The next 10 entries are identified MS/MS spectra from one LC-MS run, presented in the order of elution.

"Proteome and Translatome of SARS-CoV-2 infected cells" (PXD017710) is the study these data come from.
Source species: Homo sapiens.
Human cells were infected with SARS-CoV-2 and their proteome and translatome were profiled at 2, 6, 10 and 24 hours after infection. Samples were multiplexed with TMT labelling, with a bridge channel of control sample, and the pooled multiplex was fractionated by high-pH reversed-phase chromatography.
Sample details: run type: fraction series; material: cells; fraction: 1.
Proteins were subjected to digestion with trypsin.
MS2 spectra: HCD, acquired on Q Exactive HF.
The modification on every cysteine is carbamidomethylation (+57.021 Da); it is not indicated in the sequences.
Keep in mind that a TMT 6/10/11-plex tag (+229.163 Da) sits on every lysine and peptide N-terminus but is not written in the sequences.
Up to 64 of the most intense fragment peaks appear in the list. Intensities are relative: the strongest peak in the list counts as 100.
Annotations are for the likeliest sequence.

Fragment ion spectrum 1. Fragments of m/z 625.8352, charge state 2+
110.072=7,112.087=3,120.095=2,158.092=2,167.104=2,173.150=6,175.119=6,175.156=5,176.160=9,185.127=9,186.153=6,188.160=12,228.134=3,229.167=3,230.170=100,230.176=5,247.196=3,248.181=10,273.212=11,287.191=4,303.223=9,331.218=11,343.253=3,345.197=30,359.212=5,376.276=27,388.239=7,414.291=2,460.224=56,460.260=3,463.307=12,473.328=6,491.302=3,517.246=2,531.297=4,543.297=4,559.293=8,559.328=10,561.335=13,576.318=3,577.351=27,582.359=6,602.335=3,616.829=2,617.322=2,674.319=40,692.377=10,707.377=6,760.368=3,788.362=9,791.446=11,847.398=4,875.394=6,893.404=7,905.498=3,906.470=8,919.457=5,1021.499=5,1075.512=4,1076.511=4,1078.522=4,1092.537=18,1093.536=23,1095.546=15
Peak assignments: {"376.276": "y1", "463.307": "y2", "577.351": "y3", "692.377": "y4", "791.446": "y5", "906.470": "y6", "345.197": "b1", "460.224": "b2", "559.293": "b3", "674.319": "b4", "788.362": "b5", "875.394": "b6", "531.297": "a3", "760.368": "a5", "847.398": "a6", "616.829": "precursor-H2O 2+", "617.322": "precursor-NH3 2+", "230.170": "tag ion"}
Possible sequences:
* DDVDNSK (confidence 99%)
Formula: C46[13C]8H89N11[15N]2O20; Mass error: +0.2 ppm; Organism: Homo sapiens; Neutral mass: 1249.656 Da

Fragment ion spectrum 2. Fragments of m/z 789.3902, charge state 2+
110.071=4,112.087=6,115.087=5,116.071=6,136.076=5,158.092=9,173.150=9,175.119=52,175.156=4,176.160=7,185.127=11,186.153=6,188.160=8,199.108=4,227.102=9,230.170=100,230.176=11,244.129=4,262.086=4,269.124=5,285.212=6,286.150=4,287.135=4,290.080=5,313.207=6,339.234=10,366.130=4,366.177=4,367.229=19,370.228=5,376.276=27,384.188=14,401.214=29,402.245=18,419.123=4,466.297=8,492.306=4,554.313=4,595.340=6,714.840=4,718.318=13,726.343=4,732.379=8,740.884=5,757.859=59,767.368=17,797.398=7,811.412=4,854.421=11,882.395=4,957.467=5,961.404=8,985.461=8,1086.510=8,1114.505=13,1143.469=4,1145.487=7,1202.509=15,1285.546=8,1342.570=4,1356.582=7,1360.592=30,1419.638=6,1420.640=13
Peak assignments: {"175.119": "y1", "402.245": "y3", "767.368": "y6", "384.188": "y6 2+", "882.395": "y7", "367.229": "b1", "466.297": "b2", "595.340": "b3", "811.412": "b5", "158.092": "y1-NH3", "286.150": "y2-NH3", "339.234": "a1", "366.130": "N(deam)SY internal", "110.071": "imm(H)", "112.087": "imm(R-NH3)", "136.076": "imm(Y)", "230.170": "tag ion"}
Possible sequences:
* HVETN(deam)SYDVQR (confidence 99%)
Formula: C64[13C]4H105N18[15N]O24; Mass error: -1.6 ppm; Organism: Homo sapiens; Neutral mass: 1576.766 Da

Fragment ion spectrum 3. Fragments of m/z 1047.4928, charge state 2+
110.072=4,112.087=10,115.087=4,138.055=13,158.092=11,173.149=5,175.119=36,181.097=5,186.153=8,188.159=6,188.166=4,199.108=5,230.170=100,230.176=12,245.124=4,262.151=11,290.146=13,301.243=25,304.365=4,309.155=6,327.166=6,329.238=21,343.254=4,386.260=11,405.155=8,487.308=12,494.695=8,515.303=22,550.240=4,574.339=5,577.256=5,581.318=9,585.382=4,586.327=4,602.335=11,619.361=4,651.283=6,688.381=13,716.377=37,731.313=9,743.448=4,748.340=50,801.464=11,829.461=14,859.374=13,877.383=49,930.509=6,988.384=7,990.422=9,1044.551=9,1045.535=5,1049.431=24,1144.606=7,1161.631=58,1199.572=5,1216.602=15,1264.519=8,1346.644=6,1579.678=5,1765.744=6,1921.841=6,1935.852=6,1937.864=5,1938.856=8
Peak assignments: {"175.119": "y1", "262.151": "y2", "550.240": "y4", "651.283": "y5", "748.340": "y6", "877.383": "y7", "1049.431": "y9", "1264.519": "y11", "329.238": "b1", "386.260": "b2", "515.303": "b3", "602.335": "b4", "716.377": "b5", "829.461": "b6", "930.509": "b7", "1044.551": "b8", "1216.602": "b10", "158.092": "y1-NH3", "245.124": "y2-NH3", "405.155": "y3-NH3", "731.313": "y6-NH3", "859.374": "y7-H2O", "1199.572": "b10-NH3", "301.243": "a1", "487.308": "a3", "574.339": "a4", "688.381": "a5", "801.464": "a6", "181.097": "PT-H2O internal", "199.108": "PT internal", "309.155": "PTQ-H2O internal", "327.166": "PTQ internal", "112.087": "imm(R-NH3)", "230.170": "tag ion"}
Possible sequences:
* VGESNLTNGDEPTQCSR isolated at M+1 (confidence 98%)
Formula: C80[13C]4H138N25[15N]O34S; Organism: Homo sapiens; Neutral mass: 2092.971 Da (M+1 peak)

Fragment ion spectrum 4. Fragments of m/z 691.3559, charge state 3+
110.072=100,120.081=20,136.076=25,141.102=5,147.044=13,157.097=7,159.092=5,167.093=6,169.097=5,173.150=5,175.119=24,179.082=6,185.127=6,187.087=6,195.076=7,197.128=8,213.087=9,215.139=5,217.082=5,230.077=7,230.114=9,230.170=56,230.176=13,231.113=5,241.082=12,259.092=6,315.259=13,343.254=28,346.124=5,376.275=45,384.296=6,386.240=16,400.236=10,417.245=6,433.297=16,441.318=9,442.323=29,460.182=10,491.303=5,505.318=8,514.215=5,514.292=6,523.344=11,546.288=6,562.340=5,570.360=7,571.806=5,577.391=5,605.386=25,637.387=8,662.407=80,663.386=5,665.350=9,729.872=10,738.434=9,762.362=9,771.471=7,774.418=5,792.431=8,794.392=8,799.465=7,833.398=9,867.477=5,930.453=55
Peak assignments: {"175.119": "y1", "417.245": "y3", "546.288": "y4", "762.362": "y6", "833.398": "y7", "930.453": "y8", "343.254": "b1", "442.323": "b2", "605.386": "b3", "662.407": "b4", "799.465": "b5", "400.236": "b5 2+", "514.292": "b7 2+", "571.806": "b8 2+", "315.259": "a1", "577.391": "a3", "771.471": "a5", "141.102": "PA-CO internal", "169.097": "PA internal", "213.087": "DP internal", "217.082": "SQ(deam) internal", "241.082": "Q(deam)E-H2O internal", "259.092": "Q(deam)E internal", "346.124": "SQ(deam)E internal", "514.215": "PASQ(deam)E internal", "110.072": "imm(H)", "136.076": "imm(Y)", "230.170": "tag ion"}
Possible sequences:
* IVYGHLDDPASQ(deam)EIER (confidence 98%)
Formula: C88[13C]4H143N22[15N]O31; Mass error: +1.6 ppm; Organism: Homo sapiens; Neutral mass: 2071.046 Da

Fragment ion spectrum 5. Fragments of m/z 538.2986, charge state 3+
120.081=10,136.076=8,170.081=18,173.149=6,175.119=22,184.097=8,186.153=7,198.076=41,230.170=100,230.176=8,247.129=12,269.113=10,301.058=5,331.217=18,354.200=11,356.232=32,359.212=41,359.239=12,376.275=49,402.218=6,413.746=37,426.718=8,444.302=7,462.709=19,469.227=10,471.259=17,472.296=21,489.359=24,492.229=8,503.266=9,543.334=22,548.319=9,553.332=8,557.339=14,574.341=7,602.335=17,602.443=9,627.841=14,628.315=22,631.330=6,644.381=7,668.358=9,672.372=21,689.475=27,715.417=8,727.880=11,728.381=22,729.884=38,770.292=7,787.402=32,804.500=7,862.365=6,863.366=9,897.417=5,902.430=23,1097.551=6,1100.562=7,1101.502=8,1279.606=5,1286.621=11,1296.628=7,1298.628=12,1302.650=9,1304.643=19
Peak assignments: {"376.275": "y1", "489.359": "y2", "602.443": "y3", "689.475": "y4", "413.746": "y5 2+", "471.259": "y6 2+", "627.841": "y9 2+", "359.212": "b1", "472.296": "b2", "543.334": "b3", "672.372": "b4", "787.402": "b5", "331.217": "a1", "444.302": "a2", "644.381": "a4", "230.170": "tag ion"}
Possible sequences:
* ELAEDDSILK, carrying a sodium ion in place of a proton (+21.982 Da) at an undetermined site (confidence 90%)
Organism: Homo sapiens; Neutral mass: 1611.874 Da

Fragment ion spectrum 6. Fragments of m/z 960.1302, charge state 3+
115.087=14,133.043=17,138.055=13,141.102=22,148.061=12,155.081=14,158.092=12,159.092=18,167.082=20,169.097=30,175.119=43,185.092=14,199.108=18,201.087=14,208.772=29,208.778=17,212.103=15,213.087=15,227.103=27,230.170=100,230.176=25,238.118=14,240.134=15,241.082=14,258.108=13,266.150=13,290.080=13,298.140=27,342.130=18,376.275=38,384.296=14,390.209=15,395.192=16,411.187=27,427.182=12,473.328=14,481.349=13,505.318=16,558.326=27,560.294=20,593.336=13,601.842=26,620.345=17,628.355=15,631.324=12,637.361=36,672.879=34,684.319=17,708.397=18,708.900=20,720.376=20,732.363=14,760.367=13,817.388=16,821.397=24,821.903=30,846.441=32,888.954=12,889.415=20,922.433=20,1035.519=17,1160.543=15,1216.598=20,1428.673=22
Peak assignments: {"175.119": "y1", "560.294": "y4", "889.415": "y7", "1216.598": "y10", "1428.673": "y12", "821.397": "y14 2+", "922.433": "y16 2+", "720.376": "b4", "1035.519": "b7", "158.092": "y1-NH3", "159.092": "imm(W)", "230.170": "tag ion", "821.903": "y14 2+ isotope"}
Possible sequences:
* PYTETVDSDGRPDEVVAEEAWQR (confidence 90%)
Formula: C121[13C]4H189N32[15N]O45; Mass error: +2.4 ppm; Organism: Homo sapiens; Neutral mass: 2877.369 Da

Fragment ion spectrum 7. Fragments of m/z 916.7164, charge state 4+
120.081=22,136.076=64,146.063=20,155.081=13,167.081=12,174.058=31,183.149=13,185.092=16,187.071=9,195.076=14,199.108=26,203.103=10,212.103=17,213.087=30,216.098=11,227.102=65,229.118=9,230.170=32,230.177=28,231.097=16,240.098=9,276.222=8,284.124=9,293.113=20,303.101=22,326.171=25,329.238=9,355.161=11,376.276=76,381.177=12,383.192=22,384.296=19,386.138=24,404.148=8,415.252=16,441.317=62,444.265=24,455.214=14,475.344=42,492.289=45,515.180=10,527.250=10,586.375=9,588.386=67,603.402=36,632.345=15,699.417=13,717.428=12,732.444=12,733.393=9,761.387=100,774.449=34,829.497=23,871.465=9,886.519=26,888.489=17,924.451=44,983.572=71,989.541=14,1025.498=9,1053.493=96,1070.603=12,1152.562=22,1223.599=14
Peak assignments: {"376.276": "y1", "475.344": "y2", "603.402": "y3", "732.444": "y4", "829.497": "y5", "415.252": "y5 2+", "886.519": "y6", "983.572": "y7", "492.289": "y7 2+", "1070.603": "y8", "329.238": "b1", "444.265": "b2", "632.345": "b4", "761.387": "b5", "924.451": "b6", "1053.493": "b7", "1152.562": "b8", "1223.599": "b9", "586.375": "y3-NH3", "733.393": "y13-H2O 2+", "1025.498": "a7", "155.081": "PG internal", "167.081": "SP-H2O internal", "185.092": "SP internal", "199.108": "PE-CO internal", "203.103": "TE-CO internal", "213.087": "TE-H2O internal", "216.098": "SQ internal", "227.102": "PE internal", "229.118": "EV internal", "231.097": "TE internal", "284.124": "GPE internal", "293.113": "EY internal", "326.171": "PEV internal", "355.161": "QPE internal", "381.177": "PGPE internal", "383.192": "PLGD internal", "455.214": "PEVE internal", "136.076": "imm(Y)", "230.170": "tag ion"}
Possible sequences:
* VDSTEYEVASQPEVETSPLGDGASPGPEQVK isolated at M+3 (confidence 98%)
Formula: C152[13C]8H252N36[15N]2O59; Organism: Homo sapiens; Neutral mass: 3662.836 Da (M+3 peak)

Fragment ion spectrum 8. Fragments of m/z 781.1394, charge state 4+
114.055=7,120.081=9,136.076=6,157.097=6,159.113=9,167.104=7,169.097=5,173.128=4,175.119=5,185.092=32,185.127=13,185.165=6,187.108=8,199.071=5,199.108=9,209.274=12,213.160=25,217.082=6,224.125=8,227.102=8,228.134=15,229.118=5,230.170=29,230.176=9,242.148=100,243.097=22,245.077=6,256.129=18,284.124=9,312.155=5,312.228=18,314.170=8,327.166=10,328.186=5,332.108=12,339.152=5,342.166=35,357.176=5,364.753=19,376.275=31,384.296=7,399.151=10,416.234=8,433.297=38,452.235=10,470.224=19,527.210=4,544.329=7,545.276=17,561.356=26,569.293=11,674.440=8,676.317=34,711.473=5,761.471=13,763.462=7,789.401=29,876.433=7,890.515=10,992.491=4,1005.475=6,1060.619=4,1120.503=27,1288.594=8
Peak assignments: {"376.275": "y1", "433.297": "y2", "561.356": "y3", "674.440": "y4", "761.471": "y5", "890.515": "y6", "1060.619": "y8", "416.234": "b2", "545.276": "b3", "676.317": "b4", "789.401": "b5", "876.433": "b6", "1005.475": "b7", "1120.503": "b8", "544.329": "y3-NH3", "1288.594": "b10-H2O", "284.124": "PEG internal", "332.108": "SED internal", "399.151": "PEGD internal", "527.210": "PEGDQ internal", "230.170": "tag ion"}
Possible sequences:
* ADEMLSEDVSVEPEGDQGLESLQGK isolated at M+1 (confidence 99%)
Formula: C125[13C]8H216N30[15N]2O51S; Organism: Homo sapiens; Neutral mass: 3120.528 Da (M+1 peak)

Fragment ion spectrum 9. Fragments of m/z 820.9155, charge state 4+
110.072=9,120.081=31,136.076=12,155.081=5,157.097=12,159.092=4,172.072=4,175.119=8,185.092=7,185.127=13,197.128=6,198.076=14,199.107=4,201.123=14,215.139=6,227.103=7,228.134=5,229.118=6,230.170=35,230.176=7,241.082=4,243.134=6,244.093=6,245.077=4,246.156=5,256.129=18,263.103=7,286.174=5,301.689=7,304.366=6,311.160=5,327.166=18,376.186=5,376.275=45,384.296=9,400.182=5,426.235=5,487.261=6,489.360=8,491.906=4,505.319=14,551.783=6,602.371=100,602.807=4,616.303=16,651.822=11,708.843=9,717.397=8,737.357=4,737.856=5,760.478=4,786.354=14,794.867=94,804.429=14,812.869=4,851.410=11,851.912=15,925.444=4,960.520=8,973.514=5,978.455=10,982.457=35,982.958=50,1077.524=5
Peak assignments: {"376.275": "y1", "505.319": "y2", "602.371": "y3", "301.689": "y3 2+", "717.397": "y4", "804.429": "y5", "960.520": "y7", "973.514": "b6", "487.261": "b6 2+", "551.783": "b7 2+", "616.303": "b8 2+", "651.822": "b9 2+", "708.843": "b10 2+", "737.357": "b11 2+", "794.867": "b12 2+", "851.410": "b13 2+", "982.457": "b15 2+", "786.354": "b12-NH3 2+", "157.097": "GV internal", "172.072": "NG internal", "199.107": "PE-CO internal", "201.123": "DI-CO internal", "215.139": "EI-CO internal", "227.103": "PE internal", "229.118": "DI internal", "243.134": "EI internal", "263.103": "FD internal", "376.186": "DIF internal", "400.182": "NGDI internal", "120.081": "imm(F)", "230.170": "tag ion", "737.856": "b11 2+ isotope", "851.912": "b13 2+ isotope", "982.958": "b15 2+ isotope"}
Possible sequences:
* SREEIEEEANGDIFDIEIGVSDPEK isolated at M+2 (confidence 99%)
Formula: C135[13C]8H226N32[15N]2O53; Organism: Homo sapiens; Neutral mass: 3279.633 Da (M+2 peak)

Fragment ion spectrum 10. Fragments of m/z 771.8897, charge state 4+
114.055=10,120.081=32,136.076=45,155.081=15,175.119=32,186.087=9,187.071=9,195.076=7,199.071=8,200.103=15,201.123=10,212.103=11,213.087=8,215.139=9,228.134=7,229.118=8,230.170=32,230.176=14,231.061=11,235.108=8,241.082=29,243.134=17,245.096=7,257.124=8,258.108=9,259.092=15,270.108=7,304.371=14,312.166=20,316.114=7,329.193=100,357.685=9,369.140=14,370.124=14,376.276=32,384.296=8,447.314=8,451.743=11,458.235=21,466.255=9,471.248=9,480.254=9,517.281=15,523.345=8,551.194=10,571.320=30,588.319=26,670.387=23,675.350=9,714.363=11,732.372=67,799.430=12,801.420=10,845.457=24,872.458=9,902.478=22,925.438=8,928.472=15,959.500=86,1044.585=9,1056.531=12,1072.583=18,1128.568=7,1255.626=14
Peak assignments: {"175.119": "y1", "329.193": "y3", "458.235": "y4", "571.320": "y5", "670.387": "y6", "799.430": "y7", "928.472": "y8", "1056.531": "y9", "1255.626": "y12", "517.281": "b3", "588.319": "b4", "675.350": "b5", "732.372": "b6", "845.457": "b7", "902.478": "b8", "959.500": "b9", "1072.583": "b10", "312.166": "y3-NH3", "714.363": "b6-H2O", "1044.585": "a10", "155.081": "PG internal", "186.087": "GAG internal", "187.071": "EG internal", "200.103": "AQ internal", "201.123": "EV-CO internal", "215.139": "LE-CO internal", "228.134": "GLG internal", "229.118": "EV internal", "241.082": "EE-H2O internal", "243.134": "LE internal", "257.124": "GAGA internal", "258.108": "QE internal", "259.092": "EE internal", "316.114": "EEG internal", "471.248": "EEVL internal", "230.170": "tag ion"}
Possible sequences:
* ESAASGLGGLLEEEGAGAGAAQEEVLEPGR isolated at M+1 (confidence 99%)
Formula: C126[13C]4H212N35[15N]O50; Organism: Homo sapiens; Neutral mass: 3083.530 Da (M+1 peak)